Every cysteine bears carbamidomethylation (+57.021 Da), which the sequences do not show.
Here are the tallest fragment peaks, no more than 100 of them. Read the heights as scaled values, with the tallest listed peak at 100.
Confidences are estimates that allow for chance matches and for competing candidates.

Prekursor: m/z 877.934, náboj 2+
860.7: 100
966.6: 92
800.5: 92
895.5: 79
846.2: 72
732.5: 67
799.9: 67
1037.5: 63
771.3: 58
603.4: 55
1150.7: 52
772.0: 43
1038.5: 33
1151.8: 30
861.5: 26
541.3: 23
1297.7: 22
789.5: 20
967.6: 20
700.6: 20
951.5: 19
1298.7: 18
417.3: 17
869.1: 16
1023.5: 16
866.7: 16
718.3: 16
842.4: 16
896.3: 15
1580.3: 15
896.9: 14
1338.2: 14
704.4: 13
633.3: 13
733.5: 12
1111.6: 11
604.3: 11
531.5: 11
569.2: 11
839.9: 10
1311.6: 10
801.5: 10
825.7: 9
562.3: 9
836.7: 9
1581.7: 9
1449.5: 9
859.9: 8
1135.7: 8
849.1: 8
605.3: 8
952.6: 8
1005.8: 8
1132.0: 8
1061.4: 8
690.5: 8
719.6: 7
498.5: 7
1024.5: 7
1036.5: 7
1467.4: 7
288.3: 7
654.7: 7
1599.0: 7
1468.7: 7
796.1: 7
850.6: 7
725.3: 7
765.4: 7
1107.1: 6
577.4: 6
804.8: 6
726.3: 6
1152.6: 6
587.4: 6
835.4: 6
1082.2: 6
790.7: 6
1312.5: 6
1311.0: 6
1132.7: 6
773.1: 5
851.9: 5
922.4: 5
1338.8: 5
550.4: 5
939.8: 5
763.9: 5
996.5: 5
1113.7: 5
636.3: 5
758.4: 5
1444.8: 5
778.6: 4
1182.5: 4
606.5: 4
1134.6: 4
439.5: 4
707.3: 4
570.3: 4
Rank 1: GVGPFM[Oxidation]LAAYEWELR
Match confidence: secure, 99%
Not ruled out: none
PTMs: oxidation on M6
Theoretical neutral mass: 1753.8498 Da
Explained intensity: 55%
Order not fixed by the main ion series: G1-V2, L14-R15
Peak labels:
288.3,y2
417.3,y3
603.4,y4
732.5,y5
895.5,y6
966.6,y7
1037.5,y8
1150.7,y9
1297.7,y10
1444.8,y11
771.3,y12++
799.9,y13++
718.3,b7
789.5,b8
860.7,b9
1023.5,b10
1152.6,b11
1132.7,y9-H2O
587.4,b6-H2O
1134.6,b11-H2O
577.4,a6
690.5,a7
869.1,p-H2O++
604.3,y4 13C
733.5,y5 13C
861.5,b9 13C
967.6,y7 13C
1024.5,b10 13C
1038.5,y8 13C
1151.8,y9 13C
1298.7,y10 13C

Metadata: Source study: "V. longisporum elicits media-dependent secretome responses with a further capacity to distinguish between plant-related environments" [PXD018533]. Material from Verticillium longisporum was analysed. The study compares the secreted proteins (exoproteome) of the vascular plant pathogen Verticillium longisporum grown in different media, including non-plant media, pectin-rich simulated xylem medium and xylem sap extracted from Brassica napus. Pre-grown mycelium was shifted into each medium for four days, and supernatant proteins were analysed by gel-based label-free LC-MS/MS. Sample details: strain: Vl43; material: culture supernatant (exoproteome); medium: simulated xylem medium; time: 4 days in test medium after 4 days pre-culture. Proteins were subjected to digestion with trypsin. Acquired on LTQ Orbitrap Velos with CID. Low-resolution MS/MS; allow 0.5 m/z on fragment masses.